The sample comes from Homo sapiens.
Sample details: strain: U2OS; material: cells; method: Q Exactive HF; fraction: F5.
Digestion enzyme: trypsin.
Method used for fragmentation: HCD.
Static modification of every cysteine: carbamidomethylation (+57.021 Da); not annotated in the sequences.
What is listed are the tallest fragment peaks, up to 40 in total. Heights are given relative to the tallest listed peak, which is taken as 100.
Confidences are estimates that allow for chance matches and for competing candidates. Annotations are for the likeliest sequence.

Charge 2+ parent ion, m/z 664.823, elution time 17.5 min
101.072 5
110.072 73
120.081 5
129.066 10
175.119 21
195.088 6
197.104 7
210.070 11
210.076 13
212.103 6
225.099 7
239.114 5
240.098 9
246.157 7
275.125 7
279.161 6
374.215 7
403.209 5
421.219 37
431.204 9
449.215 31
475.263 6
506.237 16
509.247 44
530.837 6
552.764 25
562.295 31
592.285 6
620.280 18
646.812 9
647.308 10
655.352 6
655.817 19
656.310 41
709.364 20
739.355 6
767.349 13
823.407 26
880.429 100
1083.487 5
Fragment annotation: 175.119 y1 | 246.157 y2 | 374.215 y3 | 475.263 y4 | 562.295 y5 | 709.364 y6 | 823.407 y7 | 880.429 y8 | 509.247 y9 2+ | 552.764 y10 2+ | 449.215 b4 | 506.237 b5 | 620.280 b6 | 767.349 b7 | 1083.487 b10 | 431.204 b4-H2O | 421.219 a4 | 592.285 a6 | 739.355 a7 | 655.817 parent-H2O 2+ | 656.310 parent-NH3 2+ | 195.088 int(HG) | 197.104 int(SH-CO) | 225.099 int(SH) | 101.072 immonium Q | 110.072 immonium H | 120.081 immonium F
Peptide matches:
1) (-17.03)-QISHGNFSTQAR: 0.99
Theoretical neutral mass: 1327.6269 Da
Explained intensity: 85%
Source protein: Tuftelin (TUFT1, Q9NNX1)
Position in protein: 351-362
Protein's organism: Homo sapiens
Residues whose order the peaks leave open: Q1-I2